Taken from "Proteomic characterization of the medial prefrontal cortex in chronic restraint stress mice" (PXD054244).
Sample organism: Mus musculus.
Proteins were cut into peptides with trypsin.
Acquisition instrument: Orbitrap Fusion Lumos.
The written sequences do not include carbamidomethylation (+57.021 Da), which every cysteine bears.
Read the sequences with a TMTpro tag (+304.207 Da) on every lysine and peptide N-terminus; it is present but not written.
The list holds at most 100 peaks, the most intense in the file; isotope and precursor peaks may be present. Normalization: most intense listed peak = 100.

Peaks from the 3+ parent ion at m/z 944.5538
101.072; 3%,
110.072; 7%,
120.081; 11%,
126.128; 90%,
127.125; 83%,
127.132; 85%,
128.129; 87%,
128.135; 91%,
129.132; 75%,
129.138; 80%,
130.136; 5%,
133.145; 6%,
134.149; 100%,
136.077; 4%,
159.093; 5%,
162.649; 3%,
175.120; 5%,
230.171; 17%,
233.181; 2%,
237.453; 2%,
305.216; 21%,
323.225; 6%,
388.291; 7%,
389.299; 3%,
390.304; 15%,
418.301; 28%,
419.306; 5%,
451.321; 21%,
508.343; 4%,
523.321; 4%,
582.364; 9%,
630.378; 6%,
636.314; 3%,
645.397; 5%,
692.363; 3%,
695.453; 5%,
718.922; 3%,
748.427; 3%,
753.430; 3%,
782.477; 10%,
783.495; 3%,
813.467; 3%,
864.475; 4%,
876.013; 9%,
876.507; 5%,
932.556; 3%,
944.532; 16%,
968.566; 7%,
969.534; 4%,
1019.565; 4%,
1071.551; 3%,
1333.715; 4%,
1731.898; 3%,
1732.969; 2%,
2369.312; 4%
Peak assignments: 451.321 -> y1 +K, 582.364 -> y2 +M, 695.453 -> y3 +I, 782.477 -> y4 +S, 968.566 -> y5 +W, 418.301 -> b1 +I, 630.378 -> b3 +PD, 718.922 -> b7^2+, 876.013 -> b10^2+ +SLN, 932.556 -> b11^2+ +L, 523.321 -> b4-NH3^2+, 753.430 -> b8-H2O^2+, 1732.969 -> b10-H2O, 390.304 -> a1, 645.397 -> int. PDK, 136.077 -> imm. Y, 159.093 -> imm. W, 305.216 -> intact tag, 126.128 -> reporter ion, 127.125 -> reporter ion, 127.132 -> reporter ion, 128.129 -> reporter ion, 128.135 -> reporter ion, 129.132 -> reporter ion, 129.138 -> reporter ion, 130.136 -> reporter ion, 133.145 -> reporter ion, 134.149 -> reporter ion, 419.306 -> b1 isotope, 876.507 -> b10^2+ isotope
ID: IPDKPNYSLNLWSIMK, 99%
Modifications: only the fixed ones
Calculated monoisotopic mass: 2830.6237 Da
Precursor mass error: +5.6 ppm
Share of listed intensity explained: 88%
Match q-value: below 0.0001
Organism: Mus musculus
Residues whose order the peaks leave open: P2-D3, K4-Y7, S8-N10